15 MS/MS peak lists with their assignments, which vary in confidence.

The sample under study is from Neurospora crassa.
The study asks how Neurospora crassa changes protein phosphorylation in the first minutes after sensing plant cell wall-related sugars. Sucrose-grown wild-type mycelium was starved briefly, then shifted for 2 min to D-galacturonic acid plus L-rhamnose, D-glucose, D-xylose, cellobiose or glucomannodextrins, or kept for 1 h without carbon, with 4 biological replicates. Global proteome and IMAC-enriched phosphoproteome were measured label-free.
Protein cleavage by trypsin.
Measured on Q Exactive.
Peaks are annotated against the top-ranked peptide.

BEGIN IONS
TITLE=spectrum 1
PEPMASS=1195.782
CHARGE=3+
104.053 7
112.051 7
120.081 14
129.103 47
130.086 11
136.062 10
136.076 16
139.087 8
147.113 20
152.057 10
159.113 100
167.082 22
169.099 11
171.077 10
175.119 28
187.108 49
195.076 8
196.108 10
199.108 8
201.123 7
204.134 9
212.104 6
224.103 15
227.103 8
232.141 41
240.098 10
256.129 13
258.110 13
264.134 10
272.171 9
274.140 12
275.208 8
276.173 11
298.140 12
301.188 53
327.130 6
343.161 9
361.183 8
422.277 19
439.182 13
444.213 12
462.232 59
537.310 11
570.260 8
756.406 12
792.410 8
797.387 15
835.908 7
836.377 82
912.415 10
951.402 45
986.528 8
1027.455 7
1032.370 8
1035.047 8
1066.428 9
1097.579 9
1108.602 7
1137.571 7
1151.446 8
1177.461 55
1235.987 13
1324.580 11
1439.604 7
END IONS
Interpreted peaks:
mz,ion
147.11,y1
275.21,y2
422.28,y3
797.39,y6
912.42,y7
187.11,b2
274.14,b3
129.10,y1-H2O
130.09,y1-NH3
1324.58,y11-H3PO4
1439.60,y12-H3PO4
1235.99,y21-H3PO4 2+
169.10,b2-H2O
256.13,b3-H2O
343.16,b4-H2O
444.21,b5-H2O
159.11,a2
439.18,internal PPED
104.05,immonium M
120.08,immonium F
136.08,immonium Y
Shortlist:
1. SVSSTSGMLS[Phospho]PPEDEGEYDDLS[Phospho]DDDMEDFKK - 0.75
2. SVSSTS[Phospho]GMLSPPEDEGEYDDLS[Phospho]DDDMEDFKK - 0.10
Measured neutral mass: 3584.324 Da

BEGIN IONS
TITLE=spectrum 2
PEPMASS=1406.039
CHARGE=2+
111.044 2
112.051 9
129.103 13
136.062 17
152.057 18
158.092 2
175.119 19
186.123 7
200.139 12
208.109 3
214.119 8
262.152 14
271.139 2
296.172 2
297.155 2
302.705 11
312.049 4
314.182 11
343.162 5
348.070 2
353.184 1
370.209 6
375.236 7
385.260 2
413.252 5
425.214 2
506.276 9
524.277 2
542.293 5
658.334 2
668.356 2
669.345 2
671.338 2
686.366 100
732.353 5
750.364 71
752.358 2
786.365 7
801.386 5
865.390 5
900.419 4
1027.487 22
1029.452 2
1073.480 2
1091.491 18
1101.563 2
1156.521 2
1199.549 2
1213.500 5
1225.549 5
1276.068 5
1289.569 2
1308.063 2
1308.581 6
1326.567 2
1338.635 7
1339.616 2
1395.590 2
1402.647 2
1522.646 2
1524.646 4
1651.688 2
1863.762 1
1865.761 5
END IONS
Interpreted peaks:
mz,ion
175.12,y1
262.15,y2
375.24,y3
506.28,y4
750.36,y6
865.39,y7
1091.49,y9
200.14,b2
314.18,b3
413.25,b4
542.29,b5
671.34,b6
786.37,b7
900.42,b8
1029.45,b9
158.09,y1-NH3
686.37,y6-CH4SO
732.35,y6-H2O
1027.49,y9-CH4SO
1073.48,y9-H2O
1289.57,y11-H3PO4
1402.65,y12-H3PO4
296.17,b3-H2O
297.16,b3-NH3
524.28,b5-H2O
1213.50,b11-H3PO4
1326.57,b12-H3PO4
385.26,a4
186.12,internal NV-CO
214.12,internal NV
343.16,internal NVE
Shortlist:
1. AKNVEEDNES[Phospho]DLS[Phospho]EPEDPM[Oxidation]MLSR - 0.95
Share of listed intensity explained: 71%
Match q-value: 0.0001
Measured neutral mass: 2810.063 Da

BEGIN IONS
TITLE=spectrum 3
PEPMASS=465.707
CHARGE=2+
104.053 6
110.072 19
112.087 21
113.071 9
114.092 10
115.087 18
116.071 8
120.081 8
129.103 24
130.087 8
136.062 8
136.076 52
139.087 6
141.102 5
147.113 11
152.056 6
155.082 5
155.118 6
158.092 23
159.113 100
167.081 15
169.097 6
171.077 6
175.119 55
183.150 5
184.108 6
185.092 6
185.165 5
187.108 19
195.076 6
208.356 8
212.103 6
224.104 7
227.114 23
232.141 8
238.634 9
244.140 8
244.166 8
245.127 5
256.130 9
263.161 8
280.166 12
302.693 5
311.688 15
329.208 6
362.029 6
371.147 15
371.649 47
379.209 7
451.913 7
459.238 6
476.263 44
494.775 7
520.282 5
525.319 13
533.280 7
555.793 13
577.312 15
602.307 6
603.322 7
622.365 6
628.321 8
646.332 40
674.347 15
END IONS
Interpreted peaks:
mz,ion
175.12,y1
232.14,y2
379.21,y3
476.26,y4
238.63,y4 2+
577.31,y5
187.11,b2
158.09,y1-NH3
459.24,y4-NH3
646.33,y6-H3PO4
169.10,b2-H2O
256.13,b3-H3PO4
159.11,a2
112.09,immonium R-NH3
120.08,immonium F
Shortlist:
1. SVS[Phospho]TPFGR - 0.95
Share of listed intensity explained: 41%
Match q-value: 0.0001
Measured neutral mass: 929.399 Da

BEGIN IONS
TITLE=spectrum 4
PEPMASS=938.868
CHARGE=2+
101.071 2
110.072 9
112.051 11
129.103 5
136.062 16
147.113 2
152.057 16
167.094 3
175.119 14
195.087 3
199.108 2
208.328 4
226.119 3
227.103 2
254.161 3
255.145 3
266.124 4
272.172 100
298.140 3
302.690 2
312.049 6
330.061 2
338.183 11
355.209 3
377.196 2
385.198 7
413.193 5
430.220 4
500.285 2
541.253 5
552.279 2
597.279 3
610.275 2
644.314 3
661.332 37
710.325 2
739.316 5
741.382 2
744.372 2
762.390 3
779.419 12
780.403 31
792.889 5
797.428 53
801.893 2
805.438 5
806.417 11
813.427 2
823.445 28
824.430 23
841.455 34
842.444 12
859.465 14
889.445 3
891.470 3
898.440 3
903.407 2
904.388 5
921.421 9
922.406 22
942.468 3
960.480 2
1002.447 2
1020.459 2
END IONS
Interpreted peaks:
mz,ion
175.12,y1
338.18,y2
661.33,y5
413.19,b4
541.25,b5
744.37,y6-H3PO4
942.47,y8-H3PO4
610.28,b6-H3PO4
739.32,b7-H3PO4
385.20,a4
101.07,immonium Q
110.07,immonium H
Shortlist:
1. FAGHQS[Phospho]EPTT[Phospho]PPEYR - 0.75
2. FAGHQS[Phospho]EPT[Phospho]TPPEYR - 0.20
Measured neutral mass: 1875.721 Da

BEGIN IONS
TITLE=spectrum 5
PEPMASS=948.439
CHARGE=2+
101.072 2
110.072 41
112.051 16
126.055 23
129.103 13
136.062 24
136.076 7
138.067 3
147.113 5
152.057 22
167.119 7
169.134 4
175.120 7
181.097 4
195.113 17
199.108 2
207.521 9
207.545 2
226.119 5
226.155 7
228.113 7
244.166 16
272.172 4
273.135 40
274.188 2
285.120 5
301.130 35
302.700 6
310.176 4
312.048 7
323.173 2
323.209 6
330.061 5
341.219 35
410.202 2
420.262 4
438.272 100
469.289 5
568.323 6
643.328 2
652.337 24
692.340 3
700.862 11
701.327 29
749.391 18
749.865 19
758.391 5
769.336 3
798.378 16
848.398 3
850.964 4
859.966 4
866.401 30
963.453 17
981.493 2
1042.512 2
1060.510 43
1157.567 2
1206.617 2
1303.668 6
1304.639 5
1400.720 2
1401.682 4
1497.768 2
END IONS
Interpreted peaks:
mz,ion
147.11,y1
244.17,y2
341.22,y3
438.27,y4
701.33,y14 2+
798.38,y16 2+
301.13,b2
129.10,y1-H2O
226.16,y2-H2O
323.21,y3-H2O
420.26,y4-H2O
981.49,y11-H3PO4
1206.62,y13-H3PO4
1303.67,y14-H3PO4
652.34,y14-H3PO4 2+
1400.72,y15-H3PO4
700.86,y15-H3PO4 2+
1497.77,y16-H3PO4
749.39,y16-H3PO4 2+
769.34,b15-H2O 2+
273.14,a2
167.12,internal PP-CO
195.11,internal PP
226.12,internal PQ
323.17,internal PPQ
410.20,internal PPQS
101.07,immonium Q
110.07,immonium H
136.08,immonium Y
Shortlist:
1. HYPPPPQSAGSSAT[Phospho]PPPK - 0.60
2. HYPPPPQS[Phospho]AGSSATPPPK - 0.20
3. HYPPPPQSAGSS[Phospho]ATPPPK - 0.10
4. HYPPPPQSAGS[Phospho]SATPPPK - 0.05
Measured neutral mass: 1894.863 Da

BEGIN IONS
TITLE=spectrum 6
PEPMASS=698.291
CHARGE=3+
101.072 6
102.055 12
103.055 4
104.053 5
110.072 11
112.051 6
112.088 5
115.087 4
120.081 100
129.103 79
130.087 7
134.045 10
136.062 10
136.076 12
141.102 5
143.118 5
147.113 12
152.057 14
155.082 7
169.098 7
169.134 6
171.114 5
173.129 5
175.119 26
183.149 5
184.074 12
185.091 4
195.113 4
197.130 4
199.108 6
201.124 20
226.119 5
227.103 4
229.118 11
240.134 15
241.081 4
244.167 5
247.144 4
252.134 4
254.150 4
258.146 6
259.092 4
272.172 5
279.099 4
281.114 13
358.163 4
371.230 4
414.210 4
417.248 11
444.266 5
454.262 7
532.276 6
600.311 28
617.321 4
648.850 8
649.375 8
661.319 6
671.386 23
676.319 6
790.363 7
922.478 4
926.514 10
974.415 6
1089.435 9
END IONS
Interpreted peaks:
mz,ion
175.12,y1
417.25,y3
532.28,y4
661.32,y5
790.36,y6
974.42,y8-H3PO4
1089.44,y9-H3PO4
102.06,immonium E
112.09,immonium R-NH3
136.08,immonium Y
Shortlist:
1. KYDIEEKDS[Phospho]DEEDLER - 0.85
2. KY[Phospho]DIEEKDSDEEDLER - 0.05
Share of listed intensity explained: 15%
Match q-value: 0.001
Measured neutral mass: 2091.851 Da

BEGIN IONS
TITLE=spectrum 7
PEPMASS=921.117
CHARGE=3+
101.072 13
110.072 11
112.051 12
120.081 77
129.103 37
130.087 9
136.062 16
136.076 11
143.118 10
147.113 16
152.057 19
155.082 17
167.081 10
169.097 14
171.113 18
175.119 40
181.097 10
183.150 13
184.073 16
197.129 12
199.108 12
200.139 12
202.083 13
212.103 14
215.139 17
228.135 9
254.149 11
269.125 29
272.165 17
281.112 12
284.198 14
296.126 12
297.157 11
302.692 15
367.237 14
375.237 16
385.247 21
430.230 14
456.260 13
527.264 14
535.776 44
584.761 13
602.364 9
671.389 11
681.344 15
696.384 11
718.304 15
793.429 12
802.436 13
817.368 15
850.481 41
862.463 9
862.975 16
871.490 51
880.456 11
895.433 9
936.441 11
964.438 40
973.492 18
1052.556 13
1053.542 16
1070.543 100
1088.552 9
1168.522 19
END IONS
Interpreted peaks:
mz,ion
175.12,y1
375.24,y3
602.36,y5
1168.52,y10
584.76,y10 2+
171.11,b2
284.20,b3
385.25,b4
671.39,y6-H3PO4
802.44,y7-H3PO4
973.49,y9-H3PO4
1070.54,y10-H3PO4
535.78,y10-H3PO4 2+
367.24,b4-H2O
793.43,b8-H2O
880.46,b9-H2O
143.12,a2
269.13,internal PGN
Shortlist:
1. LGLTPNTNSPGNISNLPGNMS[Phospho]NLSLR - 0.90
Share of listed intensity explained: 34%
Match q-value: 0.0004
Measured neutral mass: 2760.329 Da

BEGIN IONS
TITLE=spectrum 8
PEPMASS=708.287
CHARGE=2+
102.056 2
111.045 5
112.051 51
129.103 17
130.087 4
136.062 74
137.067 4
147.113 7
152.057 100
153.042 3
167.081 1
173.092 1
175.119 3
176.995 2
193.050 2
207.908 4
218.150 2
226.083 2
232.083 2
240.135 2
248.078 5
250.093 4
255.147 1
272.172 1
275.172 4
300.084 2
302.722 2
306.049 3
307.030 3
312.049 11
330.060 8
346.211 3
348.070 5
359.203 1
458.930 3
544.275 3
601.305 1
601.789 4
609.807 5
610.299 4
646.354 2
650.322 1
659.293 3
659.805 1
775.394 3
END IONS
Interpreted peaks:
mz,ion
147.11,y1
218.15,y2
275.17,y3
346.21,y4
646.35,y7
775.39,y8
129.10,y1-H2O
130.09,y1-NH3
544.28,y11-H3PO4 2+
601.79,y12-H3PO4 2+
300.08,b3-H3PO4
102.06,immonium E
Shortlist:
1. DDS[Phospho]DKENSVAGAK - 0.90
Share of listed intensity explained: 14%
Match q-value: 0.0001
Measured neutral mass: 1414.559 Da

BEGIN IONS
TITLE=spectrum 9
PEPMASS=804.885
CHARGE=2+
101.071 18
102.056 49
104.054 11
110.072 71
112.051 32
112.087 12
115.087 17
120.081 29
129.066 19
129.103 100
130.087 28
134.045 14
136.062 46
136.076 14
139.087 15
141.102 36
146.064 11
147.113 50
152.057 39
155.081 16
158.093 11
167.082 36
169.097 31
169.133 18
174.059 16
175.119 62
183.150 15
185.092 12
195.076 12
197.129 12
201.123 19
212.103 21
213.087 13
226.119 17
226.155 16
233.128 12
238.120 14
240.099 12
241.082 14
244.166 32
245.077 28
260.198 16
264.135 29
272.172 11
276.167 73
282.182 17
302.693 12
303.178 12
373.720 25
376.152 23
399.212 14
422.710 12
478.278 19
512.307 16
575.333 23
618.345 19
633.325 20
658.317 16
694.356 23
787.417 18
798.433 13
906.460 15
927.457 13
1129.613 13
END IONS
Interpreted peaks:
mz,ion
175.12,y1
303.18,y2
658.32,y5
158.09,y1-NH3
927.46,y8-H3PO4
101.07,immonium Q
102.06,immonium E
112.09,immonium R-NH3
Shortlist:
1. KVDIQSLS[Phospho]PEEQR - 0.55
2. KVDIQS[Phospho]LSPEEQR - 0.35
Measured neutral mass: 1607.755 Da

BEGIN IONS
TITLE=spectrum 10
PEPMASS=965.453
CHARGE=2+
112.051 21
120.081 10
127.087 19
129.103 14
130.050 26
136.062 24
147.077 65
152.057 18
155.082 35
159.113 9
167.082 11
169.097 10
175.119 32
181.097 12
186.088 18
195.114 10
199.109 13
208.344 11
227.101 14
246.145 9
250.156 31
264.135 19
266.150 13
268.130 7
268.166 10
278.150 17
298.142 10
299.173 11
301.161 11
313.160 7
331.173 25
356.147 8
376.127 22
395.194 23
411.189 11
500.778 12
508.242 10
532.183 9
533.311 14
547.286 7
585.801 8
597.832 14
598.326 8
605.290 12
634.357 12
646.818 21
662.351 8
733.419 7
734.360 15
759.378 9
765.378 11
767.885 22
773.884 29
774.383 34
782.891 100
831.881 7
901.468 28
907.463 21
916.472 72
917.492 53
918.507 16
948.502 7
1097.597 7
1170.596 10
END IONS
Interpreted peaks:
mz,ion
175.12,y1
831.88,y14 2+
155.08,b2
268.17,b3
533.31,b6
662.35,b7
331.17,y3-H3PO4
1170.60,y10-H3PO4
585.80,y10-H3PO4 2+
734.36,y13-H3PO4 2+
782.89,y14-H3PO4 2+
250.16,b3-H2O
127.09,a2
634.36,a7
916.47,p-H3PO4 2+
266.15,internal PPA
298.14,internal PAE
395.19,internal PPAE
Shortlist:
1. GPLPPAEPTEQIRDS[Phospho]SR - 0.45
2. GPLPPAEPTEQIRDSS[Phospho]R - 0.45
Measured neutral mass: 1928.891 Da

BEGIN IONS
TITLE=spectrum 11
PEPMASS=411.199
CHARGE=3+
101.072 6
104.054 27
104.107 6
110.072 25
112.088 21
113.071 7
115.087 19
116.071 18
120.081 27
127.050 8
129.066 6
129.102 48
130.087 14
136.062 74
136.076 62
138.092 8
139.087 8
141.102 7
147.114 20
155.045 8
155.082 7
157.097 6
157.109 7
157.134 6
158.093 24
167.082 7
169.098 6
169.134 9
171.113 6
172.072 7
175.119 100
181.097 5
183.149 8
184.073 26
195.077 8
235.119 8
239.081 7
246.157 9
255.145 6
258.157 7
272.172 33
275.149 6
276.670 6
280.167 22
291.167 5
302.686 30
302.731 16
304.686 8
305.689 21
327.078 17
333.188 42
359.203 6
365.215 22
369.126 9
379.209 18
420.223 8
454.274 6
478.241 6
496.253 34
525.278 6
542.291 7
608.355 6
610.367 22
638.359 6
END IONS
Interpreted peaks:
mz,ion
175.12,y1
246.16,y2
333.19,y3
496.25,y4
258.16,b2
359.20,b3
157.11,y1-H2O
158.09,y1-NH3
478.24,y4-H2O
525.28,b5-H3PO4
638.36,b6-H3PO4
112.09,immonium R-NH3
136.08,immonium Y
Shortlist:
1. TRTPS[Phospho]IYSAR - 0.90
2. TRT[Phospho]PSIYSAR - 0.10
Share of listed intensity explained: 31%
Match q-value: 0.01
Measured neutral mass: 1230.575 Da

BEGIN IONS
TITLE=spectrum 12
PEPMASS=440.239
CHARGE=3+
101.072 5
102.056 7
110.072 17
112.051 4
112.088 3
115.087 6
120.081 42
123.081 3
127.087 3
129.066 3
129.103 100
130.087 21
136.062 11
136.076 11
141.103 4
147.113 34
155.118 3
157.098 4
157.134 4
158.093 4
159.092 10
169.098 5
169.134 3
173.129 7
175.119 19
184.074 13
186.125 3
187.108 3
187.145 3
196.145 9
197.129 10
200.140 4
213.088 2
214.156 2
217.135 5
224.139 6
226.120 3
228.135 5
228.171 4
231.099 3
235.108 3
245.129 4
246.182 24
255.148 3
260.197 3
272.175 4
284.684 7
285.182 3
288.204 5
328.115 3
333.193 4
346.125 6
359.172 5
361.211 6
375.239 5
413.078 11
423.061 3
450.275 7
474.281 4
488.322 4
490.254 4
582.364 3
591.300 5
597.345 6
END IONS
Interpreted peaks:
mz,ion
147.11,y1
246.18,y2
361.21,y3
490.25,y4
591.30,y5
129.10,y1-H2O
130.09,y1-NH3
228.17,y2-H2O
224.14,b2-H2O
450.28,b4-NH3
597.35,b5-NH3
101.07,a1
214.16,a2
328.12,internal TED-H2O
346.13,internal TED
359.17,internal PFN
102.06,immonium E
120.08,immonium F
Shortlist:
1. QLKPFNTEDVK - 0.99
Share of listed intensity explained: 53%
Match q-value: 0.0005
Measured neutral mass: 1317.695 Da

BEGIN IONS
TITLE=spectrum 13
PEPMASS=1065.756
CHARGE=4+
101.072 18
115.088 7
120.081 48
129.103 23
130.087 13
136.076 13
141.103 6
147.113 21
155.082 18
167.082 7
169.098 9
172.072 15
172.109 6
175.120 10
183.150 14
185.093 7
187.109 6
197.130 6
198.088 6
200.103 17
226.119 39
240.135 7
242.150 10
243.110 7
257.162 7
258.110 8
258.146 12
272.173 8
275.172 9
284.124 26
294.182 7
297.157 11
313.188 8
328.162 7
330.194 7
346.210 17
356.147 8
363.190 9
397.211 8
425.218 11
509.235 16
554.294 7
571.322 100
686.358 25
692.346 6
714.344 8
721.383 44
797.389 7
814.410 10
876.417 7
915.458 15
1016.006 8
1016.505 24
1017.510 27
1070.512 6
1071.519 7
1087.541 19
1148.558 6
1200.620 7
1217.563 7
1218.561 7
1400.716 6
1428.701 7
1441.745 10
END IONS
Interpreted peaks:
mz,ion
147.11,y1
363.19,y3
425.22,y8 2+
1148.56,y11
1441.75,y14
721.38,y14 2+
1071.52,y19 2+
129.10,y1-H2O
130.09,y1-NH3
187.11,a2
101.07,immonium Q
136.08,immonium Y
Shortlist:
1. DVQESTSMVPNSPAIPSHIQTENY[Phospho]IPPVLDASSQAITDK - 0.35
2. DVQES[Phospho]TSMVPNSPAIPSHIQTENYIPPVLDASSQAITDK - 0.05
3. DVQESTSMVPNS[Phospho]PAIPSHIQTENYIPPVLDASSQAITDK - 0.05
4. DVQESTS[Phospho]MVPNSPAIPSHIQTENYIPPVLDASSQAITDK - 0.05
Measured neutral mass: 4258.995 Da

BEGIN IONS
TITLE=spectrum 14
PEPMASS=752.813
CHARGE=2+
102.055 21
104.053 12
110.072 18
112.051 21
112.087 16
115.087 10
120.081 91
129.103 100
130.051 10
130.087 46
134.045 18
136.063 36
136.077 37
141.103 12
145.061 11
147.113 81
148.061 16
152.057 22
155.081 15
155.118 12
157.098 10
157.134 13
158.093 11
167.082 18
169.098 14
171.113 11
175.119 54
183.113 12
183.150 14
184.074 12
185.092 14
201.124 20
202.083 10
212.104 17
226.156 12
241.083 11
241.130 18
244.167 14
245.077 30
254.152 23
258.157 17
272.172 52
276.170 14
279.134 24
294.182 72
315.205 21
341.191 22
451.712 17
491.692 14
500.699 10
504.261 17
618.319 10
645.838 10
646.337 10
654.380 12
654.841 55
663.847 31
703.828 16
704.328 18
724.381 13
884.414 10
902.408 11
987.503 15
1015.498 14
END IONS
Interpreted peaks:
mz,ion
147.11,y1
294.18,y2
258.16,b2
129.10,y1-H2O
130.09,y1-NH3
276.17,y2-H2O
241.13,b2-NH3
341.19,b3-H3PO4
504.26,b4-H3PO4
500.70,b8-H3PO4 2+
703.83,p-H3PO4 2+
112.09,immonium R-NH3
120.08,immonium F
136.08,immonium Y
704.33,p-H3PO4 2+ isotope
Shortlist:
1. TRT[Phospho]YSQNS[Phospho]LFK - 0.45
2. TRT[Phospho]YS[Phospho]QNSLFK - 0.40
Measured neutral mass: 1503.611 Da

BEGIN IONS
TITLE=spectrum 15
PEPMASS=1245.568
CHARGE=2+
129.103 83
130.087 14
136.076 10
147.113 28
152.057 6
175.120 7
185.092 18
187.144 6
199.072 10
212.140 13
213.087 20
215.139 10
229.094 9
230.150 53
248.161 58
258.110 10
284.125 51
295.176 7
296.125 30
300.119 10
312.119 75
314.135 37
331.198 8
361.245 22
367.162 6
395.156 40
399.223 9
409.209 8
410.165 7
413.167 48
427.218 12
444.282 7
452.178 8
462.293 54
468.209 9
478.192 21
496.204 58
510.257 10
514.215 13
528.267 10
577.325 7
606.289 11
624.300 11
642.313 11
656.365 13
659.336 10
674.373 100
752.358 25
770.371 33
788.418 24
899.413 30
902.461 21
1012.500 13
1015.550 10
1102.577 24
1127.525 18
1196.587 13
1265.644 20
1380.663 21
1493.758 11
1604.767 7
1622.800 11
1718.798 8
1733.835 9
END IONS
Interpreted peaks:
mz,ion
147.11,y1
248.16,y2
361.25,y3
462.29,y4
577.33,y5
674.37,y6
788.42,y7
902.46,y8
1015.55,y9
1102.58,y10
1265.64,y11
1380.66,y12
1493.76,y13
1622.80,y14
129.10,y1-H2O
130.09,y1-NH3
230.15,y2-H2O
444.28,y4-H2O
656.37,y6-H2O
1733.84,y15-NH3
312.12,b3-H2O
413.17,b4-H3PO4
514.22,b5-H3PO4
642.31,b6-H3PO4
770.37,b7-H3PO4
899.41,b8-H3PO4
1012.50,b9-H3PO4
1127.53,b10-H3PO4
1604.77,b14-H3PO4
1718.80,b15-H3PO4
1196.59,p-H3PO4 2+
185.09,internal PD-CO
187.14,internal TL-CO
213.09,internal PD
215.14,internal TL
229.09,internal NN
258.11,internal QE
296.13,internal PDT-H2O
314.14,internal PDT
427.22,internal PDTL
528.27,internal PDTLT
136.08,immonium Y
Shortlist:
1. [Acetyl]-ASET[Phospho]TKQEIDYSLNNPDTLTK - 0.40
2. [Acetyl]-AS[Phospho]ETTKQEIDYSLNNPDTLTK - 0.40
3. [Acetyl]-ASETT[Phospho]KQEIDYSLNNPDTLTK - 0.15
Measured neutral mass: 2489.121 Da